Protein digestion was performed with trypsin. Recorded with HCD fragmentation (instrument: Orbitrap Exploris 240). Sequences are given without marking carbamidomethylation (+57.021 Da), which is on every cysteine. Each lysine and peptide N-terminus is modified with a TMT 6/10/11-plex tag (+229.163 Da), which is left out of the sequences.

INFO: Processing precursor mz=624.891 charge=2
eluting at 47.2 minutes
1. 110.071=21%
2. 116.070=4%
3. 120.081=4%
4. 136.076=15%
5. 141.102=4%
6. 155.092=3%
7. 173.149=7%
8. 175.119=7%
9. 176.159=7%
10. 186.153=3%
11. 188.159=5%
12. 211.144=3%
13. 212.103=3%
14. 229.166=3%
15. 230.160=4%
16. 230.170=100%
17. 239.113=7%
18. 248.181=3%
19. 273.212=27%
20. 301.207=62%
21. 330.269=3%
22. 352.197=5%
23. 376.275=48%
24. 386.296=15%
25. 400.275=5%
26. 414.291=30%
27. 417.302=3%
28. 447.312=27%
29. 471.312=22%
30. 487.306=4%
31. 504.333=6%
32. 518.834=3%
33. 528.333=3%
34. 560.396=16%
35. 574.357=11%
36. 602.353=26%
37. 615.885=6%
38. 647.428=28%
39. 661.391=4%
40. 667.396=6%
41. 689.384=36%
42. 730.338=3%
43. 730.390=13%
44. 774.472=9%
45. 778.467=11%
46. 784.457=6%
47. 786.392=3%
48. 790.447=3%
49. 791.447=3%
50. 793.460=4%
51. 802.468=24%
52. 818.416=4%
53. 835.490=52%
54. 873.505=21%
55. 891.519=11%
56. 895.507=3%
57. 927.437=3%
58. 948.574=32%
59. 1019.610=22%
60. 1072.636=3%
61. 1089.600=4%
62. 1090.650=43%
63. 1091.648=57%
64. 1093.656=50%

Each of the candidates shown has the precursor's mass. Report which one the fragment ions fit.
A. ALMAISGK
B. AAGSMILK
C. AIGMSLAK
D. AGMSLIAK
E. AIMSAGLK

C, that is, AIGMSLAK.

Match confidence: high, 99%
Assigned peaks:
230.170  whole tag
273.212  a1+
301.207  b1+
376.275  y1+
386.296  a2+
414.291  b2+
447.312  y2+
471.312  b3+
560.396  y3+
574.357  a4+
602.353  b4+
615.885  parent-H2O++
647.428  y4+
661.391  a5+
689.384  b5+
774.472  a6+
778.467  y5+
784.457  b6-H2O+
802.468  b6+
835.490  y6+
873.505  b7+
948.574  y7+